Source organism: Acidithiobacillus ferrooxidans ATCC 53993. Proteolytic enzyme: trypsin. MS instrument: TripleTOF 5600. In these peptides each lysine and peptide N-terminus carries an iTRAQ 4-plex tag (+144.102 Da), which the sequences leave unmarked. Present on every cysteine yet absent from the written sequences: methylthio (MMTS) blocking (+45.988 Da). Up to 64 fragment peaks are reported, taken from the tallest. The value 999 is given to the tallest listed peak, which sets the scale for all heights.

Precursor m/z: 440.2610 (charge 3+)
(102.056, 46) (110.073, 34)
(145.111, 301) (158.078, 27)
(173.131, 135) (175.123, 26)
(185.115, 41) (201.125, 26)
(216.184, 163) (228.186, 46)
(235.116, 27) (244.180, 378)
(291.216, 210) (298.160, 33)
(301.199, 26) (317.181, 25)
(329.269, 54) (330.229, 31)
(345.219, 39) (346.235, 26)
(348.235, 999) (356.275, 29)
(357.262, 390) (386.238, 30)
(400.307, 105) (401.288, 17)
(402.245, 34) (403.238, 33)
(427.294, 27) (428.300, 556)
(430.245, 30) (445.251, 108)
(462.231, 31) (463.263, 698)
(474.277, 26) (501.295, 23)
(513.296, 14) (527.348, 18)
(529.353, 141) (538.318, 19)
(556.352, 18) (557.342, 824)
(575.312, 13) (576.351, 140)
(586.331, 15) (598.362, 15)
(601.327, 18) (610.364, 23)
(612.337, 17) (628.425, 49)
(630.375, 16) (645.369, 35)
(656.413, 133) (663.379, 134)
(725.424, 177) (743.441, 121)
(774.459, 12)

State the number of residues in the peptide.
Peptide length = 10 residues.

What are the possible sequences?
VLAEVSLDGK
Reliability: 0.99

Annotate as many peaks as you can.
| m/z | ion |
|---|---|
| 291.216 | y1 +K |
| 348.235 | y2 +G |
| 463.263 | y3 +D |
| 576.351 | y4 +L |
| 663.379 | y5 +S |
| 538.318 | y9^2 |
| 244.180 | b1 +V |
| 357.262 | b2 +L |
| 428.300 | b3 +A |
| 557.342 | b4 +E |
| 656.413 | b5 +V |
| 743.441 | b6 +S |
| 330.229 | y2-H2O |
| 445.251 | y3-H2O |
| 645.369 | y5-H2O |
| 725.424 | b6-H2O |
| 216.184 | a1 |
| 329.269 | a2 |
| 400.307 | a3 |
| 173.131 | int. SL-CO |
| 201.125 | int. SL |
| 102.056 | imm(E) |
| 145.111 | intact tag |

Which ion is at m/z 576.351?
For m/z 576.351, the assignment is y4: the last 4 residues (LDGK), charge 1+.

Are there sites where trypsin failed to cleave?
None were missed.

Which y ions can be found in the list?
y1, y2, y3, y4, y5 and y9.

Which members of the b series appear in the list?
b1, b2, b3, b4, b5 and b6.